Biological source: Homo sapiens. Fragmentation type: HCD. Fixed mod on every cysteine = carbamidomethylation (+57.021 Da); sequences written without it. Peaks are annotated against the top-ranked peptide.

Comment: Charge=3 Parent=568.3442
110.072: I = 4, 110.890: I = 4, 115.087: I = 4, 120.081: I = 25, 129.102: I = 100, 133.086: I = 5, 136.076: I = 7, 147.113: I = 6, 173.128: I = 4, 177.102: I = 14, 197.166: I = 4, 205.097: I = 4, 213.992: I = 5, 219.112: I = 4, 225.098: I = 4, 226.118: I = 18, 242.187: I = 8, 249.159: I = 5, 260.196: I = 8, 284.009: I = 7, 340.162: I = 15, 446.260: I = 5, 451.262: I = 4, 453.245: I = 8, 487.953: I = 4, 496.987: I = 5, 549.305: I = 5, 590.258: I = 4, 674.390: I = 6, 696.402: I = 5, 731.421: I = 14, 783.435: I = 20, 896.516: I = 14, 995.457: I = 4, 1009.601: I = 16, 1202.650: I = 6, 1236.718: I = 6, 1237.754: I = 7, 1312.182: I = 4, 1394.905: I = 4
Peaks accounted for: {"y1 +K": 147.113, "y2 +L": 260.196, "y4 +GE": 446.260, "y6 +HL": 696.402, "y7 +S": 783.435, "y8 +I": 896.516, "y9 +L": 1009.601, "y11 +NL": 1236.718, "y13^2 +PQ": 731.421, "y13^3": 487.953, "b2 +LK": 242.187, "y1-H2O": 129.102, "y12-NH3^2": 674.390, "int. PQN": 340.162, "int. LISH": 451.262, "int. PQNL": 453.245, "Imm-H": 110.072}
Possible peptides:
1. LKPQNLLISHLGELK (almost certain)
Mods: none | Elemental formula: C78H135N21O21 | Calculated mass: 1702.0141 Da | Explained intensity: 61% | Backbone bonds with an ion: 9 of 14 | From protein: Cyclin-dependent kinase 15 (CDK15, Q96Q40) | Protein positions: 225-239 | Order not shown by the fragments: L1-K2, P3-Q4, N5-L6, H10-L11, G12-E13